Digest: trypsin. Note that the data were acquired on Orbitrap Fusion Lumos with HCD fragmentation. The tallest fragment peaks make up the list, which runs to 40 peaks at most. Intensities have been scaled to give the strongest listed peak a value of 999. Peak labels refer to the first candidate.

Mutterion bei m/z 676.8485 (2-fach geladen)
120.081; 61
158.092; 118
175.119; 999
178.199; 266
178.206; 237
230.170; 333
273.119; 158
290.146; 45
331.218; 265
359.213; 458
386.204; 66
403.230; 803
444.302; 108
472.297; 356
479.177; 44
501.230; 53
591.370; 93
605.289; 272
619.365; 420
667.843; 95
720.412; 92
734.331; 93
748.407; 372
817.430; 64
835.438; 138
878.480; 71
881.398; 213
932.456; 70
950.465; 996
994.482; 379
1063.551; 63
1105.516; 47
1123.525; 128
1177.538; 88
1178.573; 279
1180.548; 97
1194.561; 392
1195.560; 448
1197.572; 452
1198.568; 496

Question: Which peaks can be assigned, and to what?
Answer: y_1 (175.119); y_2 (290.146); y_3 (403.230); y_5 (605.289); y_6 (734.331); y_7 (881.398); y_8 (994.482); b_1 (359.213); b_2 (472.297); b_3 (619.365); b_4 (748.407); b_5 (835.438); b_6 (950.465); b_7 (1063.551); b_8 (1178.573); y_1-NH3 (158.092); y_2-NH3 (273.119); y_3-NH3 (386.204); y_4-NH3 (501.230); b_5-H2O (817.430); b_6-H2O (932.456); a_1 (331.218); a_2 (444.302); a_3 (591.370); a_4 (720.412); p-H2O 2+ (667.843); int. FESD (479.177); F immonium (120.081); intact tag (230.170)

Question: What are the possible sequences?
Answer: {"[TMT6plex]-ELFESDLDR": "99%"}